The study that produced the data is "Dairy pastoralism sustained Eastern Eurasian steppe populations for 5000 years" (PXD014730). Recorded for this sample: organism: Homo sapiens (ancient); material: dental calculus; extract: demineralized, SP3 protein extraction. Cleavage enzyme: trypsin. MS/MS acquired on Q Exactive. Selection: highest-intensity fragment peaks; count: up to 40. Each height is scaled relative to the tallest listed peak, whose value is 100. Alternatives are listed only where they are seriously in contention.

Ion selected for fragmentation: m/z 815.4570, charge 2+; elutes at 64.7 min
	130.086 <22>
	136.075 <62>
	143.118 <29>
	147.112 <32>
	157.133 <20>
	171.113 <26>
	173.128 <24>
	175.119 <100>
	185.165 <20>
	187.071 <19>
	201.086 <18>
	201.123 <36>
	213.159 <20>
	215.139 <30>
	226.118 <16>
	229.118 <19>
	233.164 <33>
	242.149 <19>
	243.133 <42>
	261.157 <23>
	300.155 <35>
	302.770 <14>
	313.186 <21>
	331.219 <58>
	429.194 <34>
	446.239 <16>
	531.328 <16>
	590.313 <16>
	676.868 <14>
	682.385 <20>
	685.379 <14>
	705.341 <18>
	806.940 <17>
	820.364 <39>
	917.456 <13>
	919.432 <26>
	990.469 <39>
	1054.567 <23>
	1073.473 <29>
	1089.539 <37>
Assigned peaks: y1 = 175.119; a2 = 233.164; internal GLA = 242.149; b2 = 261.157; y2 = 331.219; b4 = 446.239; y13-17^2 = 676.868; y13^2 = 685.379; parent-17^2 = 806.940; y10-17 = 1054.567
Peptide candidates:
  FIQGLGLAGVEVDRR (confidence 90%)
Modifications: none
Chemical formula: C72H120N22O21
Share of listed intensity explained: 29%
Order not fixed by the main ion series: F1-I2, Q3-G4, L5-D13